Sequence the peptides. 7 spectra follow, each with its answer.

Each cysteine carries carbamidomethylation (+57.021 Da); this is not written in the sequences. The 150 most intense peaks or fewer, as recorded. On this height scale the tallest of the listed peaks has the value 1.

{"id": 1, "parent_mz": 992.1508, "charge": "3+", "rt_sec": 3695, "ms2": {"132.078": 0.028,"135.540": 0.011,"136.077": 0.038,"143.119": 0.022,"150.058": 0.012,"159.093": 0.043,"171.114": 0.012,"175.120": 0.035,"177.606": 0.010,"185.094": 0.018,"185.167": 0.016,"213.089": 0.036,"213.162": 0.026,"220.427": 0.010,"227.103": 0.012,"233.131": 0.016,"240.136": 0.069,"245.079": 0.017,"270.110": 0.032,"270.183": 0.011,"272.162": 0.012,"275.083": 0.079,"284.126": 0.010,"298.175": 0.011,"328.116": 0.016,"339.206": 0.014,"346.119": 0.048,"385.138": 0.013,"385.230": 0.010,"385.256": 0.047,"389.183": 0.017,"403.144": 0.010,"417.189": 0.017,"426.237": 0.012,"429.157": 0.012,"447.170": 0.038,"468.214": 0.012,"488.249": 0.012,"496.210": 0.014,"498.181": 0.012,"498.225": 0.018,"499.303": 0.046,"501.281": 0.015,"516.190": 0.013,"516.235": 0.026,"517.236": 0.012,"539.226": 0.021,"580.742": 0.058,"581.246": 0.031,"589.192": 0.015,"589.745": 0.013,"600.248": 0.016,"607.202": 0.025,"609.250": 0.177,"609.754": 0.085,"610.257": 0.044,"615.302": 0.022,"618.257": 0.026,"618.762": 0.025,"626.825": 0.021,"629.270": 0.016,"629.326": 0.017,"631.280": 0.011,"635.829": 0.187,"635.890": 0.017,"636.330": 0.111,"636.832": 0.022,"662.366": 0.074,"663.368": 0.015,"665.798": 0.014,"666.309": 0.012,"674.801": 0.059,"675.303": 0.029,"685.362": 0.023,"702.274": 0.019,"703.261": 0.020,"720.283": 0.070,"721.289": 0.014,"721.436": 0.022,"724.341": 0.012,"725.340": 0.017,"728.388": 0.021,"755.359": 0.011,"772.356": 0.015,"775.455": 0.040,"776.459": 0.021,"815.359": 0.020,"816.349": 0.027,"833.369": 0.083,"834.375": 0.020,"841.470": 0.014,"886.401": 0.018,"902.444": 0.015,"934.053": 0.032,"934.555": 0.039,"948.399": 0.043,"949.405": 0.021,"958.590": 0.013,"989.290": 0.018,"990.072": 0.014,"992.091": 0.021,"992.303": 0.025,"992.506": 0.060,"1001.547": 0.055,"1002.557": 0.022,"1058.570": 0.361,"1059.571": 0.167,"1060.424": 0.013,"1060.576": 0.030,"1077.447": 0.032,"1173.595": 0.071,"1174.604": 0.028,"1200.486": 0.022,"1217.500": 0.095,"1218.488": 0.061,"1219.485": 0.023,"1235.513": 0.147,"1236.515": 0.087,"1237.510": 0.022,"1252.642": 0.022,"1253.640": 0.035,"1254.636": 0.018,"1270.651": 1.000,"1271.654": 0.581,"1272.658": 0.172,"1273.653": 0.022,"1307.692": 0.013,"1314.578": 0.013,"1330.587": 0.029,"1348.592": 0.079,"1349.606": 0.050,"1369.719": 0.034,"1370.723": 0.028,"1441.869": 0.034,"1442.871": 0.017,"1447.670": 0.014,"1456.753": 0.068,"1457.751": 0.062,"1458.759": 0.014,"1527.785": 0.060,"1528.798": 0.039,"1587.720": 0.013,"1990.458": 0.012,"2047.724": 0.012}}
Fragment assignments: 175.120 y1 | 385.256 y3 | 499.303 y4 | 662.366 y5 | 775.455 y6 | 1001.547 y8 | 501.281 y8^2+ | 1058.570 y9 | 1173.595 y10 | 1270.651 y11 | 635.829 y11^2+ | 1369.719 y12 | 685.362 y12^2+ | 1456.753 y13 | 1527.785 y14 | 275.083 b2 | 346.119 b3 | 447.170 b4 | 607.202 b5 | 720.283 b6 | 833.369 b7 | 948.399 b8 | 1077.447 b9 | 1235.513 b11 | 1348.592 b12 | 1447.670 b13 | 1252.642 y11-H2O | 1253.640 y11-NH3 | 626.825 y11-H2O^2+ | 429.157 b4-H2O | 589.192 b5-H2O | 702.274 b6-H2O | 703.261 b6-NH3 | 815.359 b7-H2O | 816.349 b7-NH3 | 1060.424 b9-NH3 | 1217.500 b11-H2O | 1218.488 b11-NH3 | 1330.587 b12-H2O | 1587.720 b15-H2O | 143.119 int GL-CO | 171.114 int GL | 185.094 int PD-CO | 185.167 int LV-CO | 213.089 int PD | 213.162 int LV | 227.103 int PE | 245.079 int DE | 270.110 int PDG | 270.183 int GLV | 272.162 int TGL | 284.126 int GPE | 496.210 int PDGPE | 136.077 imm(Y) | 636.330 y11^2+ 13C | 636.832 y11^2+ 13C2 | 663.368 y5 13C | 721.289 b6 13C | 776.459 y6 13C | 834.375 b7 13C | 949.405 b8 13C | 1002.557 y8 13C | 1059.571 y9 13C | 1060.576 y9 13C2 | 1174.604 y10 13C | 1219.485 b11-NH3 13C | 1236.515 b11 13C | 1237.510 b11 13C2 | 1254.636 y11-NH3 13C | 1271.654 y11 13C | 1272.658 y11 13C2 | 1273.653 y11 13C3 | 1349.606 b12 13C | 1370.723 y12 13C | 1457.751 y13 13C | 1458.759 y13 13C2 | 1528.798 y14 13C
Top candidate: NCATCIIDETGLVASVPDGPELYNPIR (99%)
Theoretical neutral mass: 2973.4212 Da
Error: +3.1 ppm
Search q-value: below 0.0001
Precursor neutral mass: 2973.431 Da

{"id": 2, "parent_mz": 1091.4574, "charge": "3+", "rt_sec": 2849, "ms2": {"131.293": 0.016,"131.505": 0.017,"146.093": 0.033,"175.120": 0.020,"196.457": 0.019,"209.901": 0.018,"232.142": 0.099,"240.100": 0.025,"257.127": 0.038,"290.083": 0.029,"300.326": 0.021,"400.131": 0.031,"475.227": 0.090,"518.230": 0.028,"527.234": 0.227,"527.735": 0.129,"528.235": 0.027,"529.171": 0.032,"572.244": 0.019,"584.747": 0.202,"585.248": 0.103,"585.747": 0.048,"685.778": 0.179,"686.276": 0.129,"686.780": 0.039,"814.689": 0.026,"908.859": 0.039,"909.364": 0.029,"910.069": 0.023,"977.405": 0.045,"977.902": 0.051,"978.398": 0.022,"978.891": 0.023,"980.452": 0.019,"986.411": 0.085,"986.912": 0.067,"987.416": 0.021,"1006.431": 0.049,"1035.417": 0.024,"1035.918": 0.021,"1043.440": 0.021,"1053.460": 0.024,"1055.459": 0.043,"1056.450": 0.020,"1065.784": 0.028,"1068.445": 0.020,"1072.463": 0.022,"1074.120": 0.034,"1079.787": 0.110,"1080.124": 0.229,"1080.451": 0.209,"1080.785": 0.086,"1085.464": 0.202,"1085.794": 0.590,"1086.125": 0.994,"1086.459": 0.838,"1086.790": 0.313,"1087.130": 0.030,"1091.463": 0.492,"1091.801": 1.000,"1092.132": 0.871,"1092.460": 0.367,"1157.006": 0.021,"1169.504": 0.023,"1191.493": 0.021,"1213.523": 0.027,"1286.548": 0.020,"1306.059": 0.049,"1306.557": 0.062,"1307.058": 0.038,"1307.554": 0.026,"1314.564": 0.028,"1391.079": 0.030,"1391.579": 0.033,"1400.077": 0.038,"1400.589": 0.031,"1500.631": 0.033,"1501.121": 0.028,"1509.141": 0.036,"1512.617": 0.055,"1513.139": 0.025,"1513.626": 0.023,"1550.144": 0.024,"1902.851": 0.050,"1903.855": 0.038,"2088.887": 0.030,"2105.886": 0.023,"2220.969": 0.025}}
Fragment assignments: 175.120 y1 | 232.142 y2 | 475.227 y4 | 1053.460 y8 | 527.234 y8^2+ | 584.747 y9^2+ | 685.778 y11^2+ | 986.411 y16^2+ | 1157.006 y19^2+ | 1314.564 y22^2+ | 257.127 b2 | 1902.851 b16 | 572.244 y5-H2O | 518.230 y8-H2O^2+ | 977.405 y16-H2O^2+ | 1035.417 y17-NH3^2+ | 1306.059 y22-NH3^2+ | 240.100 b2-NH3 | 400.131 b3-NH3 | 529.171 b4-NH3 | 1055.459 b9-H2O | 1391.079 b23-NH3^2+ | 1512.617 b25-NH3^2+ | 1085.464 parent-H2O^3+ | 1085.794 parent-NH3^3+ | 1091.463 parent^3+ | 290.083 int CE | 527.735 y8^2+ 13C | 528.235 y8^2+ 13C2 | 585.248 y9^2+ 13C | 585.747 y9^2+ 13C2 | 686.276 y11^2+ 13C | 686.780 y11^2+ 13C2 | 977.902 y16-H2O^2+ 13C | 978.398 y16-H2O^2+ 13C2 | 978.891 y16-H2O^2+ 13C3 | 986.912 y16^2+ 13C | 987.416 y16^2+ 13C2 | 1035.918 y17-NH3^2+ 13C | 1086.125 parent-NH3^3+ 13C | 1086.459 parent-NH3^3+ 13C2 | 1086.790 parent-NH3^3+ 13C3 | 1091.801 parent^3+ 13C | 1092.132 parent^3+ 13C2 | 1092.460 parent^3+ 13C3 | 1306.557 y22-NH3^2+ 13C | 1307.058 y22-NH3^2+ 13C2 | 1307.554 y22-NH3^2+ 13C3 | 1391.579 b23-NH3^2+ 13C | 1903.855 b16 13C
Top candidate: QQCEVGEELIDRWGSDSDDCFRDNEGR (90%)
Theoretical neutral mass: 3271.3531 Da
Error: -0.8 ppm
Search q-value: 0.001
Precursor neutral mass: 3271.350 Da

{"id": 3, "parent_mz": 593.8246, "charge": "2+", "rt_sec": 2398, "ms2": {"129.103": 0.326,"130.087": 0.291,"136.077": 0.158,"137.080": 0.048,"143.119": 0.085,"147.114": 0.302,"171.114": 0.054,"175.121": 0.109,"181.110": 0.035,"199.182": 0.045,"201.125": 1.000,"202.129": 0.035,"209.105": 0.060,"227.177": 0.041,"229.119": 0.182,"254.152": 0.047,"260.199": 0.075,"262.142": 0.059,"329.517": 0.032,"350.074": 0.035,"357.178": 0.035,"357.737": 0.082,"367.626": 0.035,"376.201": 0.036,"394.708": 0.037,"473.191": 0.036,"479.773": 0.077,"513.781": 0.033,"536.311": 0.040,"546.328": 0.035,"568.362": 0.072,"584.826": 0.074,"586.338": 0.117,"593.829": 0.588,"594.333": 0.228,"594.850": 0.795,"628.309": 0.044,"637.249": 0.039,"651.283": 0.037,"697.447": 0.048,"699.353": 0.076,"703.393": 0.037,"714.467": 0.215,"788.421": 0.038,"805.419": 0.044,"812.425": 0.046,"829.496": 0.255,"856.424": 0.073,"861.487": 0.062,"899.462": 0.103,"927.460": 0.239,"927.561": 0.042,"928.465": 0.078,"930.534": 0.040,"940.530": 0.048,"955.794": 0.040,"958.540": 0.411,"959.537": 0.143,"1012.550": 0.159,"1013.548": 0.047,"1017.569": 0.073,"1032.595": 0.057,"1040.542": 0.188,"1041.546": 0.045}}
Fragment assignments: 147.114 y1 | 260.199 y2 | 714.467 y6 | 357.737 y6^2+ | 829.496 y7 | 958.540 y8 | 479.773 y8^2+ | 536.311 y9^2+ | 229.119 b2 | 473.191 b4 | 856.424 b7 | 927.460 b8 | 1040.542 b9 | 129.103 y1-H2O | 130.087 y1-NH3 | 697.447 y6-NH3 | 940.530 y8-H2O | 201.125 a2 | 899.462 a8 | 1012.550 a9 | 584.826 parent-H2O^2+ | 593.829 parent^2+ | 202.129 a2 13C | 594.333 parent^2+ 13C | 928.465 b8 13C | 959.537 y8 13C | 1013.548 a9 13C | 1041.546 b9 13C
Top candidate: DIEDLRNALK (99%)
Theoretical neutral mass: 1185.6354 Da
Error: -0.6 ppm
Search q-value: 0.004
Precursor neutral mass: 1185.635 Da

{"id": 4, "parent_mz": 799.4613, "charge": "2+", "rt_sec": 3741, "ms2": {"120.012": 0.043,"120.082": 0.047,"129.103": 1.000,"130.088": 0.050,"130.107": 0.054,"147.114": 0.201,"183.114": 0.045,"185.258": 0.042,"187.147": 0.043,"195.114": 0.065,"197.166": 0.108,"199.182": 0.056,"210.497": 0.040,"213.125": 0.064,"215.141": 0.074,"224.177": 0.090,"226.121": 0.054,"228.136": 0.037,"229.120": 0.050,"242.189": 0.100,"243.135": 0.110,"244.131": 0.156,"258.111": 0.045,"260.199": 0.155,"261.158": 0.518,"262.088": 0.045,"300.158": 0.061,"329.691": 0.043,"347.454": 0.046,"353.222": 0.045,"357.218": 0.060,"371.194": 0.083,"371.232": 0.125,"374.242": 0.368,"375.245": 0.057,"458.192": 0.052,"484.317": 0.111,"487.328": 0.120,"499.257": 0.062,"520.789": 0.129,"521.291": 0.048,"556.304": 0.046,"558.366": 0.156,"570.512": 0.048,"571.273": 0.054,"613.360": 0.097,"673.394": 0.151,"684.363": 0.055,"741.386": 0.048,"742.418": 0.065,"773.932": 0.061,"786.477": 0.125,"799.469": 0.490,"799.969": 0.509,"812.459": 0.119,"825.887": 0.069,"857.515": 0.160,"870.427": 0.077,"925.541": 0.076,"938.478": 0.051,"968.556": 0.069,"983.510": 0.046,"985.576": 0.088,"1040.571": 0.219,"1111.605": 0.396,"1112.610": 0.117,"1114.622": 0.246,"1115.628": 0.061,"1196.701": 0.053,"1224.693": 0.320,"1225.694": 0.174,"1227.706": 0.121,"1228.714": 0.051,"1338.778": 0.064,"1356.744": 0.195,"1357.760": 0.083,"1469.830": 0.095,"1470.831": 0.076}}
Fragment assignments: 147.114 y1 | 261.158 y2 | 374.242 y3 | 487.328 y4 | 558.366 y5 | 673.394 y6 | 786.477 y7 | 857.515 y8 | 985.576 y9 | 1114.622 y10 | 1227.706 y11 | 1356.744 y12 | 1469.830 y13 | 242.189 b2 | 371.232 b3 | 484.317 b4 | 613.360 b5 | 812.459 b7 | 925.541 b8 | 1040.571 b9 | 520.789 b9^2+ | 1111.605 b10 | 556.304 b10^2+ | 1224.693 b11 | 129.103 y1-H2O | 130.088 y1-NH3 | 244.131 y2-NH3 | 357.218 y3-NH3 | 968.556 y9-NH3 | 224.177 b2-H2O | 353.222 b3-H2O | 1196.701 a11 | 799.469 parent^2+ | 215.141 int LE-CO | 228.136 int LN | 229.120 int LD | 243.135 int LE | 258.111 int EQ | 300.158 int ALD | 371.194 int IEQ | 130.107 y1-H2O 13C | 375.245 y3 13C | 521.291 b9^2+ 13C | 799.969 parent^2+ 13C | 1112.610 b10 13C | 1115.628 y10 13C | 1225.694 b11 13C | 1228.714 y11 13C | 1470.831 y13 13C
Top candidate: KLEIEQALDAILNK (99%)
Theoretical neutral mass: 1596.9087 Da
Error: -0.4 ppm
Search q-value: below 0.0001
Precursor neutral mass: 1596.908 Da

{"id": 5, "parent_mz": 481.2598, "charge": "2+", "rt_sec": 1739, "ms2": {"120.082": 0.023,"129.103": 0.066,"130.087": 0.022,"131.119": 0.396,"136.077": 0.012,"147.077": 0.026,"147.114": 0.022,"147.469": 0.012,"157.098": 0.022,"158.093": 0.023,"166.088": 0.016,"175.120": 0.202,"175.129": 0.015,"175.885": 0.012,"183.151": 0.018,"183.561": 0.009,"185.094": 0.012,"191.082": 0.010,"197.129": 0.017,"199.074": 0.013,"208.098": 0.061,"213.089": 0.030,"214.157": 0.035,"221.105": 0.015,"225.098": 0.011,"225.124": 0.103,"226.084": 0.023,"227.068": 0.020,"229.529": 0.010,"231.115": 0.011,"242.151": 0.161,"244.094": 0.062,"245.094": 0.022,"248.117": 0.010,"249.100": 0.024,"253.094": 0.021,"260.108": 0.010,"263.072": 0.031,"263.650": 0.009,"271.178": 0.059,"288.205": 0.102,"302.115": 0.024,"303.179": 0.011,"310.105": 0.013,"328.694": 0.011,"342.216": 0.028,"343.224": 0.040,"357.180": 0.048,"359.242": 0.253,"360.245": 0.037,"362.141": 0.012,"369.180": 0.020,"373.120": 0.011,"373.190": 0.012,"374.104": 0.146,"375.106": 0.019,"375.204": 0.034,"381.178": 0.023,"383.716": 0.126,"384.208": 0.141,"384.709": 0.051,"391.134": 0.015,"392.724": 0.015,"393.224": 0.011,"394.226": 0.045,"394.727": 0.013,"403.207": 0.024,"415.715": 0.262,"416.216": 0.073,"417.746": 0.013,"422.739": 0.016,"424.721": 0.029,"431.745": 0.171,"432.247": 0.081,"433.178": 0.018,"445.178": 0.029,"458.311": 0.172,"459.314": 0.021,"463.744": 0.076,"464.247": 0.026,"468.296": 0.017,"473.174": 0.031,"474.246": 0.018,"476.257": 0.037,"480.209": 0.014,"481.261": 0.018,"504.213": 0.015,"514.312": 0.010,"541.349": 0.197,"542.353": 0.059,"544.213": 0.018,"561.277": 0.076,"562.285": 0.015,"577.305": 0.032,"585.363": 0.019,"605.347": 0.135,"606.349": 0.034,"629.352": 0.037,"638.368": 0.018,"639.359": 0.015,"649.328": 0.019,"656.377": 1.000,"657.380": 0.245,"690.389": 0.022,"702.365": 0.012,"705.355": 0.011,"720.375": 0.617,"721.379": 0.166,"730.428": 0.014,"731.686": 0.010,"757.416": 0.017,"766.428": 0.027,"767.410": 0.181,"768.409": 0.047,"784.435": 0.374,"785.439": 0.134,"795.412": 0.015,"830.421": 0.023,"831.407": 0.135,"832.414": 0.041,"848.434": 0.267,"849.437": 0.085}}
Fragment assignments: 175.120 y1 | 288.205 y2 | 359.242 y3 | 458.311 y4 | 605.347 y5 | 303.179 y5^2+ | 720.375 y6 | 848.434 y7 | 424.721 y7^2+ | 242.151 b2 | 357.180 b3 | 504.213 b4 | 158.093 y1-NH3 | 271.178 y2-NH3 | 342.216 y3-NH3 | 541.349 y5-CH4SO | 656.377 y6-CH4SO | 702.365 y6-H2O | 784.435 y7-CH4SO | 830.421 y7-H2O | 831.407 y7-NH3 | 392.724 y7-CH4SO^2+ | 415.715 y7-H2O^2+ | 225.124 b2-NH3 | 214.157 a2 | 481.261 parent^2+ | 362.141 int DM[+15.9949]V | 391.134 int QDM[+15.9949] | 433.178 int DM[+15.9949]VA | 360.245 y3 13C | 393.224 y7-CH4SO^2+ 13C | 416.216 y7-H2O^2+ 13C | 459.314 y4 13C | 542.353 y5-CH4SO 13C | 606.349 y5 13C | 657.380 y6-CH4SO 13C | 721.379 y6 13C | 785.439 y7-CH4SO 13C | 832.414 y7-NH3 13C | 849.437 y7 13C
Top candidate: IQDM[+15.9949]VAIR (99%)
Theoretical neutral mass: 960.5063 Da
Error: -1.3 ppm
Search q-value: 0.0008
Precursor neutral mass: 960.505 Da

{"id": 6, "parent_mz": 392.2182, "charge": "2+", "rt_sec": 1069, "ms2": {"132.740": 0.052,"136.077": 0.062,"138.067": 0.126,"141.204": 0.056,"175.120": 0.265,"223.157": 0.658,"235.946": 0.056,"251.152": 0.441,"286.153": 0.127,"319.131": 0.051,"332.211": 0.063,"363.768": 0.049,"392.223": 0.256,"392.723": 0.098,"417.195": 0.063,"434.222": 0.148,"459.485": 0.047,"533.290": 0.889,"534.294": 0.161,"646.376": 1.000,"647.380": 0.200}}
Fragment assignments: 175.120 y1 | 533.290 y5 | 646.376 y6 | 251.152 b2 | 223.157 a2 | 534.294 y5 13C | 647.380 y6 13C
Top candidate: HIGMGLR (85%) / something else (15%)
Theoretical neutral mass: 782.4221 Da
Error: -0.4 ppm
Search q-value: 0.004
Precursor neutral mass: 782.422 Da

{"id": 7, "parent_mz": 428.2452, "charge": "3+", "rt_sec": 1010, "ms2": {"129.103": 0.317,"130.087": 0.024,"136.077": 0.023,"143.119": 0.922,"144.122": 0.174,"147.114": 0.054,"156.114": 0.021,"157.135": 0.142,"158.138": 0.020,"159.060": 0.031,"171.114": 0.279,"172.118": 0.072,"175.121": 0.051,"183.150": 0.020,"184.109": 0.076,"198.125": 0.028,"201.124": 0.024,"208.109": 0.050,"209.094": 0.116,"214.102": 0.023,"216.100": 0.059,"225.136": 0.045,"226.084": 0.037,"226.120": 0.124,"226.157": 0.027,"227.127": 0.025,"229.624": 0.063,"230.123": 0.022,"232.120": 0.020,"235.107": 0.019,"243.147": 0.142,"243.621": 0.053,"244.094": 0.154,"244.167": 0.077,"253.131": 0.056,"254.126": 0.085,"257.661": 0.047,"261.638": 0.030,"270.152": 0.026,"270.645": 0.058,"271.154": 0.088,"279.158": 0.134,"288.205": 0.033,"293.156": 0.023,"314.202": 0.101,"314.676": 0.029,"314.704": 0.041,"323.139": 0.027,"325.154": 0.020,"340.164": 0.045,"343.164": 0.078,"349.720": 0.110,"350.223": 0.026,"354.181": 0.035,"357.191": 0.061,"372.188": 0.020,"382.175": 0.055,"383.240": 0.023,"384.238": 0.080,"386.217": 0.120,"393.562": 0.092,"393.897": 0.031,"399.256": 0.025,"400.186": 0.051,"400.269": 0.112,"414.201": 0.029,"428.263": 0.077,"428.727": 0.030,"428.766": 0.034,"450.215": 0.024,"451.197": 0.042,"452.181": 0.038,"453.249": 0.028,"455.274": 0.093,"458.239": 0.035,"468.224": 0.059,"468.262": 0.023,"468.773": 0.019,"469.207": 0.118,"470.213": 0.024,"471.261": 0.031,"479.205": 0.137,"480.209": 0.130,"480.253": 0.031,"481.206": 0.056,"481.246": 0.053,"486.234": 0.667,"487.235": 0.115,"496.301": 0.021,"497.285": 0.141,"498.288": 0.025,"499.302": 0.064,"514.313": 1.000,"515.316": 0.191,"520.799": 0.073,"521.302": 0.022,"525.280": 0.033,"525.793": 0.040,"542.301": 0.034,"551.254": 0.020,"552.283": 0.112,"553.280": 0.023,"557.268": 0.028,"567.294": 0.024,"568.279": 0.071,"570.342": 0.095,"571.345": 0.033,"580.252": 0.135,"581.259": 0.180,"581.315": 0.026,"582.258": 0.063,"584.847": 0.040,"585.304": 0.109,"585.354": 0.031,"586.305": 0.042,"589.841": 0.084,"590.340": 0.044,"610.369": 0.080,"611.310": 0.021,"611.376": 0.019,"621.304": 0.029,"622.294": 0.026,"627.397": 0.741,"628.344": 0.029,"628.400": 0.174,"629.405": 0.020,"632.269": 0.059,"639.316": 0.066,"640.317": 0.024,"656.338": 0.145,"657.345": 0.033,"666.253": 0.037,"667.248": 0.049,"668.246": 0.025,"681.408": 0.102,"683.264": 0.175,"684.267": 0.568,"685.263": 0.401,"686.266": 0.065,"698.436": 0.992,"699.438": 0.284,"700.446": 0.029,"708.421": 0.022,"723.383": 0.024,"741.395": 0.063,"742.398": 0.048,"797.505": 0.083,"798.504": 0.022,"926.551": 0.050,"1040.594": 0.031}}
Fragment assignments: 147.114 y1 | 244.167 y2 | 400.269 y3 | 514.313 y4 | 257.661 y4^2+ | 627.397 y5 | 314.202 y5^2+ | 698.436 y6 | 349.720 y6^2+ | 797.505 y7 | 399.256 y7^2+ | 926.551 y8 | 1040.594 y9 | 520.799 y9^2+ | 584.847 y10^2+ | 243.147 b2 | 357.191 b3 | 486.234 b4 | 243.621 b4^2+ | 585.304 b5 | 293.156 b5^2+ | 656.338 b6 | 129.103 y1-H2O | 130.087 y1-NH3 | 226.157 y2-H2O | 383.240 y3-NH3 | 496.301 y4-H2O | 497.285 y4-NH3 | 610.369 y5-NH3 | 681.408 y6-NH3 | 225.136 b2-H2O | 226.120 b2-NH3 | 340.164 b3-NH3 | 468.224 b4-H2O | 469.207 b4-NH3 | 235.107 b4-NH3^2+ | 567.294 b5-H2O | 568.279 b5-NH3 | 639.316 b6-NH3 | 458.239 a4 | 628.344 a6 | 143.119 int VA-CO | 171.114 int VA | 216.100 int NE-CO | 226.084 int NE-H2O | 244.094 int NE | 271.154 int NR | 325.154 int NEV-H2O | 343.164 int NEV | 354.181 int KNE-H2O | 372.188 int KNE | 384.238 int INR | 414.201 int NEVA | 455.274 int AINR | 471.261 int KNEV | 144.122 int VA-CO 13C | 172.118 int VA 13C | 314.704 y5^2+ 13C | 350.223 y6^2+ 13C | 470.213 b4-NH3 13C | 487.235 b4 13C | 498.288 y4-NH3 13C | 515.316 y4 13C | 521.302 y9^2+ 13C | 585.354 y10^2+ 13C | 586.305 b5 13C | 611.376 y5-NH3 13C | 628.400 y5 13C | 629.405 y5 13C2 | 640.317 b6-NH3 13C | 657.345 b6 13C | 699.438 y6 13C | 700.446 y6 13C2 | 798.504 y7 13C
Top candidate: NKNEVAINRPK (99%)
Theoretical neutral mass: 1281.7153 Da
Error: -1.2 ppm
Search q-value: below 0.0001
Precursor neutral mass: 1281.714 Da

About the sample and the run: Enzyme: trypsin. Acquired on Orbitrap Exploris 480 with HCD.